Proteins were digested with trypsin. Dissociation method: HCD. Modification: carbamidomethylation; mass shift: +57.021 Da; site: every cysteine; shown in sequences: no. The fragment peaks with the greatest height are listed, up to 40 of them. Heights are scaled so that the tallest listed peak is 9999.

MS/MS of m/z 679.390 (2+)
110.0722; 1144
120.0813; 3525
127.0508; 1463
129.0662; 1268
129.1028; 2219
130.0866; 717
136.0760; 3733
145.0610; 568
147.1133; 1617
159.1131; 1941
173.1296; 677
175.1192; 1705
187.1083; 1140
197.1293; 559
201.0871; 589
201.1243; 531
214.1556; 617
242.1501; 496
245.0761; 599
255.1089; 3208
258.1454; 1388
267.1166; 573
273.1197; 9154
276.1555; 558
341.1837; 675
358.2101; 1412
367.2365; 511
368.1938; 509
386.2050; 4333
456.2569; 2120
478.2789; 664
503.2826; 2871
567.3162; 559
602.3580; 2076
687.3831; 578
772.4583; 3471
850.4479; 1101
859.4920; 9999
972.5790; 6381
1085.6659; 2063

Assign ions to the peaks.
147.11 y1, 276.16 y2, 503.28 y4, 602.36 y5, 772.46 y7, 859.49 y8, 972.58 y9, 1085.67 y10, 145.06 b2, 273.12 b3, 386.21 b4, 129.10 y1-H2O, 130.09 y1-NH3, 258.15 y2-H2O, 478.28 y9-NH3²⁺, 127.05 b2-H2O, 255.11 b3-H2O, 368.19 b4-H2O, 358.21 a4, 173.13 IS-CO internal, 201.12 IS internal, 214.16 QI-CO internal, 242.15 QI internal

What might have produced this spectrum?
GSQIISGIVNLEK - very high, 99%

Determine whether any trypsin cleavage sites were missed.
The peptide contains none.

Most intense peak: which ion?
The ion y8 accounts for m/z 859.4920: the last 8 residues (SGIVNLEK), charge 1+.

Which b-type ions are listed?
b2, b3 and b4.

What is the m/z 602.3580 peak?
Ion: y5. m/z: 602.3580. Corresponds to the last 5 residues (VNLEK), charge 1+.